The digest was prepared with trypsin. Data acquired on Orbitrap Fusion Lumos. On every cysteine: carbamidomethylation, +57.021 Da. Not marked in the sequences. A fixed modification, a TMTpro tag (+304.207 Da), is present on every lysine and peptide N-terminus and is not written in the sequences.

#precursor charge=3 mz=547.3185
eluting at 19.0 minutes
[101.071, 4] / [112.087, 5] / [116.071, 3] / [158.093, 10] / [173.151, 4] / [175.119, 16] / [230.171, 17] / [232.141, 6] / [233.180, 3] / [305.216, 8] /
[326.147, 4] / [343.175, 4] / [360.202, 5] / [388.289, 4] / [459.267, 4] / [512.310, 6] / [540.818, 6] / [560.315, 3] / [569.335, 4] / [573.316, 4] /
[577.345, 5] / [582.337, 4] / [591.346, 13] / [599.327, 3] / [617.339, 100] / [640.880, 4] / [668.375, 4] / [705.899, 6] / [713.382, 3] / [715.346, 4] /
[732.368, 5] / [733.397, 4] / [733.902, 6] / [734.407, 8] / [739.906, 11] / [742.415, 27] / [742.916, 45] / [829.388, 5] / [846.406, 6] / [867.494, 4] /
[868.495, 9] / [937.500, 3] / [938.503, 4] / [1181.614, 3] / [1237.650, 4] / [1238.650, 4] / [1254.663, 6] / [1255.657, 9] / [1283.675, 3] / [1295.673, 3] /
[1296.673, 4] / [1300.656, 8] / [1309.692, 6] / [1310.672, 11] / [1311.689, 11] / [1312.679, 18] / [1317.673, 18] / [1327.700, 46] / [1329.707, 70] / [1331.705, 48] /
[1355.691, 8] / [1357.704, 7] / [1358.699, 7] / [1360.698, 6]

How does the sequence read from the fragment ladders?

From precursor m/z 547.3185 and charge 3+, the neutral mass comes to 1638.934 Da.

y series | from C-terminus | start H2O + H+ (19.018):
y1 175.119: +156.101 = R
y2 232.141: +57.022 = G
y3 360.202: +128.061 = Q
y4 459.267: +99.065 = V
y5 560.315: +101.048 = T
y6 617.339: +57.024 = G
y7 732.368: +115.029 = D
y8 846.406: +114.038 = N
Last y -> MH+ (whole peptide): 793.53 = maybe G + K(+304.21), after taking off the terminal +304.21; order not shown

Combined: <gap 793.53>NDGTVQGR. These steps give only the mass of each gap.

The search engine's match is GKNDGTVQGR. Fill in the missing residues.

(tmtpro)-GK(tmtpro) weighs 793.531, for the gap of 793.53.
The whole peptide comes to 1638.930 Da, against 1638.934 measured.

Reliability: 0.99
Matched peaks: 101.071 (Imm-Q); 112.087 (Imm-R-NH3); 158.093 (y1-NH3); 175.119 (y1); 232.141 (y2); 305.216 (cleaved tag); 343.175 (y3-NH3); 360.202 (y3); 459.267 (y4); 512.310 (b4^2+); 540.818 (b5^2+); 560.315 (y5); 582.337 (b6-H2O^2+); 591.346 (b6^2+); 599.327 (y6-H2O); 617.339 (y6); 640.880 (b7^2+); 715.346 (y7-NH3); 732.368 (y7); 829.388 (y8-NH3); 846.406 (y8)